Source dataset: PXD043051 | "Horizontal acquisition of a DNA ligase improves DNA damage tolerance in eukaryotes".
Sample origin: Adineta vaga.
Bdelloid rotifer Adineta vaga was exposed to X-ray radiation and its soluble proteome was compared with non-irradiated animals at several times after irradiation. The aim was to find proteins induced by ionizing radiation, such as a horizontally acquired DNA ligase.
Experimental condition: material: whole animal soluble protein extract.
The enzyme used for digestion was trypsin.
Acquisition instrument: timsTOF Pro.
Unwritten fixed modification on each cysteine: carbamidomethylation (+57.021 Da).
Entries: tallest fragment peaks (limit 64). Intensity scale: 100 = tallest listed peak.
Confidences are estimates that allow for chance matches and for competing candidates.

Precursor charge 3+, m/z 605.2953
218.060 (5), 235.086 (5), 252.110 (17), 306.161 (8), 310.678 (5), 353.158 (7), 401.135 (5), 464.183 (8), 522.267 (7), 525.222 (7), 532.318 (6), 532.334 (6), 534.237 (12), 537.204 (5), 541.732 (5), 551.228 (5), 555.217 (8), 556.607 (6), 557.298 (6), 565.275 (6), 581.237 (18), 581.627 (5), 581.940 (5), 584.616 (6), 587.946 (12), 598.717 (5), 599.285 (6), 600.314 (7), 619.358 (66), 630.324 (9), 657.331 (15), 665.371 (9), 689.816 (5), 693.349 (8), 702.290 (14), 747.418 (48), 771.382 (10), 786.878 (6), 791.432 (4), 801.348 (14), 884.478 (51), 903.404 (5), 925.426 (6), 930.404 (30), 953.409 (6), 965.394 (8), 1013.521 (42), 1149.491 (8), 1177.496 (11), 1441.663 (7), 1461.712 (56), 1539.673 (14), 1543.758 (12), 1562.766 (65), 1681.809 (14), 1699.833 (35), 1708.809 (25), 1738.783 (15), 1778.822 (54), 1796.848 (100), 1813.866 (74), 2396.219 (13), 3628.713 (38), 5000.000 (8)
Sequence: NHTSDFVEHQALLM[+15.9949]R
Match confidence: 99%
PTMs: oxidation on M14
Molecular formula: C77H120N24O25S
Calculated monoisotopic mass: 1812.8577 Da
Backbone bonds with an ion: 9 of 14
Neutral mass: 1812.864 Da
Order taken from the database: S4-D5, A11-R15
Peak labels:
m/z 235.086: b2-NH3
m/z 252.110: b2
m/z 353.158: b3
m/z 525.222: b9-H2O(2+)
m/z 534.237: b9(2+)
m/z 537.204: b5-H2O
m/z 555.217: b5
m/z 599.285: parent-H2O(3+)
m/z 619.358: y5
m/z 630.324: y10(2+)
m/z 702.290: b6
m/z 747.418: y6
m/z 801.348: b7
m/z 884.478: y7
m/z 930.404: b8
m/z 1013.521: y8
m/z 1177.496: b10-H2O
m/z 1461.712: y12
m/z 1562.766: y13
m/z 1681.809: y14-H2O
m/z 1699.833: y14
m/z 1813.866: parent